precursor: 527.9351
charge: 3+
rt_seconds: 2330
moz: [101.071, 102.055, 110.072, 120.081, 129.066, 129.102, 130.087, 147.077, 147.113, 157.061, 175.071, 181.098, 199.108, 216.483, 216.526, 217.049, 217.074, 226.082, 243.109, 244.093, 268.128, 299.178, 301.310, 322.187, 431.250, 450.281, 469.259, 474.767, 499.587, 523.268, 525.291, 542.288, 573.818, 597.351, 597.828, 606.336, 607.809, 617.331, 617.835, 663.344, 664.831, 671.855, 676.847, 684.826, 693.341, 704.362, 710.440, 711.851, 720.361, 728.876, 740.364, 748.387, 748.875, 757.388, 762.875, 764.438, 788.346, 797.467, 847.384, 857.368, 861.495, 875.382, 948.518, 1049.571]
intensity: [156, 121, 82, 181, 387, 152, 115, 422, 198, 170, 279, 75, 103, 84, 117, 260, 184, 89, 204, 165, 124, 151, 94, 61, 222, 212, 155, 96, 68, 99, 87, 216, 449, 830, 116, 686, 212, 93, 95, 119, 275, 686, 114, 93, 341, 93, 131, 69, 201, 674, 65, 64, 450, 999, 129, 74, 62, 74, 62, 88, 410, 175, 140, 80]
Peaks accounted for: 147.113 [y1 +K]; 764.438 [y7]; 861.495 [y8 +P]; 431.250 [y8²⁺]; 948.518 [y9 +S]; 474.767 [y9²⁺]; 1049.571 [y10 +T]; 525.291 [y10²⁺]; 573.818 [y11²⁺ +P]; 617.331 [y12²⁺ +S]; 704.362 [y14²⁺ +SS]; 175.071 [b2 +SS]; 875.382 [b10]; 129.102 [y1-H2O]; 130.087 [y1-NH3]; 157.061 [b2-H2O]; 244.093 [b3-H2O]; 857.368 [b10-H2O]; 147.077 [a2]; 847.384 [a10]; 120.081 [imm. F]; 617.835 [y12²⁺+i]
Plausible peptides:
1) SSSSSPTSPGSFRGLK [99%]
Molecular formula: C66H108N20O25
Bonds covered: 9 of 15
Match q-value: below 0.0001
Species: Mus musculus
Neutral mass: 1580.783 Da

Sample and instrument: The sample under study is from Mus musculus. The sample: strain: C57BL/10J; extract: SDS lysate, MED FASP LysC and trypsin digest. Enzyme: trypsin. Setup: Q Exactive HF, HCD.